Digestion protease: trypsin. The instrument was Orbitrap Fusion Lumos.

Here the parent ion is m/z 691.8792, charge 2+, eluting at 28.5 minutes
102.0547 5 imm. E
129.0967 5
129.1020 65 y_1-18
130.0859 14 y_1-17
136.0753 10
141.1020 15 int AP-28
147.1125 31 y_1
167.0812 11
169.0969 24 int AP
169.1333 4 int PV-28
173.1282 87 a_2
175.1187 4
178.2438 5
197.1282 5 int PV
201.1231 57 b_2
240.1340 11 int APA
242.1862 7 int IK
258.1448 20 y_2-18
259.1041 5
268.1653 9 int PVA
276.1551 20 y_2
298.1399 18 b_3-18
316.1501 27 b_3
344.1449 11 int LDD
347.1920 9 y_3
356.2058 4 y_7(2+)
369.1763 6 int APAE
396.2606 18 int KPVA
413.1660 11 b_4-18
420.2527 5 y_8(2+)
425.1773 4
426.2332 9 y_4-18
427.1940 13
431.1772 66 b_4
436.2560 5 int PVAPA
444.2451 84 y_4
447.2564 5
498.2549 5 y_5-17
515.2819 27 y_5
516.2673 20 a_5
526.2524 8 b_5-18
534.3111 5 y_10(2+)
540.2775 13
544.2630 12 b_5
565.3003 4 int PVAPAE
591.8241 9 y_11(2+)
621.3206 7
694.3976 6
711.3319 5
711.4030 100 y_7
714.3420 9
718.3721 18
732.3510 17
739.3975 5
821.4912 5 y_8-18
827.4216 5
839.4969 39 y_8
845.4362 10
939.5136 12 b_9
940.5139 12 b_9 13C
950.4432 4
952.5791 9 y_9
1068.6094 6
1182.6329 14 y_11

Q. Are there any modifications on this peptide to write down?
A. No, none.

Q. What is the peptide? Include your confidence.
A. SLDDIKPVAPAEK (firm)

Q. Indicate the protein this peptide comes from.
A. DUF5689 domain-containing protein (CTM62_01895, A0A2D3L4V1), residues 278 to 290.

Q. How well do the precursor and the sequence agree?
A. With a calculated m/z of 691.8799, the error comes to -1.0 ppm.

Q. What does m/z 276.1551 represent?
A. mz=276.1551; ion=y_2; description=the last 2 residues (EK), charge 1+